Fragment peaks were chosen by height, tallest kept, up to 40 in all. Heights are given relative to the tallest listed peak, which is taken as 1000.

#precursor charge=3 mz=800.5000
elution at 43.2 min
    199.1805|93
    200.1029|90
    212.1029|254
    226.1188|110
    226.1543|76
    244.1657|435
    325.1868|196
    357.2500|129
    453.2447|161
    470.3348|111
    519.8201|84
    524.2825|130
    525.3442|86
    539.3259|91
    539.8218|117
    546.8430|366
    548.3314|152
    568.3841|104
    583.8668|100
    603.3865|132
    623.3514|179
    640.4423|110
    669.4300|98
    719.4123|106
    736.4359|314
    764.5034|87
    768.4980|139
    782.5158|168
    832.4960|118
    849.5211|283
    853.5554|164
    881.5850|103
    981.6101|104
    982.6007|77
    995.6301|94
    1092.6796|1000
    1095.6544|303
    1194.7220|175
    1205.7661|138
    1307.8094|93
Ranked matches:
- [+57.0215]-LLGKVTIAQGGVLPNIQAVLLPK, probability 0.65
- LLGK[+57.0215]VTIAQGGVLPNIQAVLLPK, probability 0.10
The peaks do not settle the modification site.
Interpreted peaks, taking the likeliest candidate: y2 = 244.17; y3 = 357.25; y4 = 470.33; y6 = 640.44; y7 = 768.50; y8 = 881.59; y9 = 995.63; y10 = 1092.68; y10 2+ = 546.84; y11 = 1205.77; y11 2+ = 603.39; b5 = 568.38; b6 = 669.43; b7 = 782.52; b8 = 853.56; b9 = 981.61; b10 2+ = 519.82; b11 = 1095.65; b11 2+ = 548.33; b12 = 1194.72; b13 = 1307.81; b4-H2O 2+ = 226.15; b7-H2O = 764.50; b11-H2O 2+ = 539.33; b11-NH3 2+ = 539.82; int AQ = 200.10; int PN = 212.10; int LPN = 325.19; int PNIQ = 453.24; int PNIQA = 524.28; int PNIQAV = 623.35

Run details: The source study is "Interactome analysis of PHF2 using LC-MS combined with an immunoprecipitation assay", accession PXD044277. Sample from Homo sapiens. Proteins were subjected to digestion with trypsin. For these measurements the instrument was Q Exactive and fragmentation was done by HCD.